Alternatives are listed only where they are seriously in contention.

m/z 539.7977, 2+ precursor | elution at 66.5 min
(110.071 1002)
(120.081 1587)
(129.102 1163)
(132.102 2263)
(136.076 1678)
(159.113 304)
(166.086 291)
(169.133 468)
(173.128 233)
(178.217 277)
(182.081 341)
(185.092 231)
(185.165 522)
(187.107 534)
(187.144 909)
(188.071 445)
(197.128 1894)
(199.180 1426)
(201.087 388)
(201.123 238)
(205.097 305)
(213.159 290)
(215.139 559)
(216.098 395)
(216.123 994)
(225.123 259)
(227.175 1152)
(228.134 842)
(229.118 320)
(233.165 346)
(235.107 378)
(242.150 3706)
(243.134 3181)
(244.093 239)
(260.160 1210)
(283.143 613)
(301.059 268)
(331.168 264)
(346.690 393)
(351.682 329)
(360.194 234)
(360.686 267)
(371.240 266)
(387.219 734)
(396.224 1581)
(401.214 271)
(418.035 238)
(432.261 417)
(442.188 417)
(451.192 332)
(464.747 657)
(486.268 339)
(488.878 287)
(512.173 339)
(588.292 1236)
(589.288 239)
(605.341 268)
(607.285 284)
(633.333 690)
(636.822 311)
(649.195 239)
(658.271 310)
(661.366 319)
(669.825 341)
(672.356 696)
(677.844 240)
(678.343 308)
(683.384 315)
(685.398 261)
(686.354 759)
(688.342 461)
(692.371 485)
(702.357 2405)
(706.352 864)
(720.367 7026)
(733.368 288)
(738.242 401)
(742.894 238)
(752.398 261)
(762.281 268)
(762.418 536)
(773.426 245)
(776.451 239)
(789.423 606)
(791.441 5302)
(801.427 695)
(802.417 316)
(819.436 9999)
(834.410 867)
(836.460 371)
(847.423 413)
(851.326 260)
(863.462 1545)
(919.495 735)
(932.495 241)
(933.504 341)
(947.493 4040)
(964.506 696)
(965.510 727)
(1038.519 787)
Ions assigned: {"y1": 132.10, "y2": 260.16, "y8": 965.51, "b2": 215.14, "b3": 371.24, "b4": 486.27, "b5": 633.33, "b6": 720.37, "b6++": 360.69, "b7": 819.44, "b8": 947.49, "y2-H2O": 242.15, "y2-NH3": 243.13, "y7-NH3": 847.42, "b2-H2O": 197.13, "b6-H2O": 702.36, "b6-H2O++": 351.68, "b7-H2O": 801.43, "b7-H2O++": 401.21, "a2": 187.14, "a5": 605.34, "a6": 692.37, "a7": 791.44, "a8": 919.50, "internal SV-CO": 159.11, "internal SV": 187.11, "internal VQ": 228.13, "internal FS": 235.11, "Imm-F": 120.08}
Candidate: ITRDFSVQI
Certainty: 99%
Close rivals: n/a
Mods: none
Precursor error: -0.9 ppm
Intensity explained: 59%
Bonds covered: 8 of 8
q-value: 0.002
Measured neutral mass: 1077.581 Da
Residues whose order the peaks leave open: none

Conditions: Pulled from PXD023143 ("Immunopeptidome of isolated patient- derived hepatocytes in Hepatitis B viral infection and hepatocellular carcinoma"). The sample was prepared from Homo sapiens. Conditions of this sample: extract: HLA-I bound peptides (immunoprecipitation). Protease treatment was omitted before the peptides were measured. The mass spectrometer used was Orbitrap Fusion Lumos, with HCD as the fragmentation method.